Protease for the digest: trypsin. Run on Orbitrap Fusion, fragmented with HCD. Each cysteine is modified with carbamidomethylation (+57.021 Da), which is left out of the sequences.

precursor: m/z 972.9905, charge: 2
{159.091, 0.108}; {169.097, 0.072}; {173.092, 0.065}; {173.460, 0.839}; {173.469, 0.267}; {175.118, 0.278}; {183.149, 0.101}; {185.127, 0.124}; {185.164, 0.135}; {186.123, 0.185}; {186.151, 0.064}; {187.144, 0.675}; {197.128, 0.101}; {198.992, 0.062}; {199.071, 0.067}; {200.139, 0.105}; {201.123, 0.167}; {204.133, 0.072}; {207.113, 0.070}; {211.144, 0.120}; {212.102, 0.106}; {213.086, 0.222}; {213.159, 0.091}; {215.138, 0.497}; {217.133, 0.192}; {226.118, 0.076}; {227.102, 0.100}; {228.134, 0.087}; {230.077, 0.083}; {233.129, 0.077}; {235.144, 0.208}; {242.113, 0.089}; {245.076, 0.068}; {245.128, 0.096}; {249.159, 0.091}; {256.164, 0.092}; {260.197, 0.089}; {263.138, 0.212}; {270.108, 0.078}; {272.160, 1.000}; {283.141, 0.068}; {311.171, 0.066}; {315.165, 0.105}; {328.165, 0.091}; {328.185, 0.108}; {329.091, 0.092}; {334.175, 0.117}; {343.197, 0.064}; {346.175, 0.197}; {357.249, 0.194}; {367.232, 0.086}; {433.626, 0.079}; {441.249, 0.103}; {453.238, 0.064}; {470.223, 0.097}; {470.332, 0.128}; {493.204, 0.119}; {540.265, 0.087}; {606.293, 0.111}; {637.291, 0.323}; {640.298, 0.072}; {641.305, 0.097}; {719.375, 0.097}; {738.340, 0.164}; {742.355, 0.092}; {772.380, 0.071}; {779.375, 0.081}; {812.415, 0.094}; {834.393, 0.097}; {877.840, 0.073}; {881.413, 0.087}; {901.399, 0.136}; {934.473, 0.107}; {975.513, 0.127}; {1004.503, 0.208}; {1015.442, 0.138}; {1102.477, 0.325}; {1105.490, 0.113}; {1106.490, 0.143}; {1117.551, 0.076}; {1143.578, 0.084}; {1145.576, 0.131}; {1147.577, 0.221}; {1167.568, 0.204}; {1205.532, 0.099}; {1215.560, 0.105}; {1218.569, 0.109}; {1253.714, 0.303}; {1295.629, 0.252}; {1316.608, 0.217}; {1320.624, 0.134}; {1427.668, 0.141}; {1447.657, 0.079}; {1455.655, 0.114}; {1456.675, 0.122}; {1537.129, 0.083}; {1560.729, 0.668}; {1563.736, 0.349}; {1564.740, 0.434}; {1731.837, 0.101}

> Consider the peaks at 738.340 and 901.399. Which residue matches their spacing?
A residue mass of 163.063, that of tyrosine (Y), matches the observed gap of 163.059.

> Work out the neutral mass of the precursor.
1943.966 Da; that is (m/z − 1.00728) times 2.

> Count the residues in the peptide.
17 amino acid residues.

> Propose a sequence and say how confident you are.
TIGLPFTLSNYTPSYDR (0.99)

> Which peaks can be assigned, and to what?
175.118 y1 | 637.291 y5 | 738.340 y6 | 901.399 y7 | 1015.442 y8 | 1102.477 y9 | 1215.560 y10 | 1316.608 y11 | 1560.729 y13 | 215.138 b2 | 272.160 b3 | 197.128 b2-H2O | 367.232 b4-H2O | 187.144 a2 | 315.165 internal-LSN | 328.165 internal-PFT-H2O | 346.175 internal-PFT

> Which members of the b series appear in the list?
b2 and b3.

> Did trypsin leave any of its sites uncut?
Count: 0.

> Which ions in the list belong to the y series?
y1, y5, y6, y7, y8, y9, y10, y11 and y13.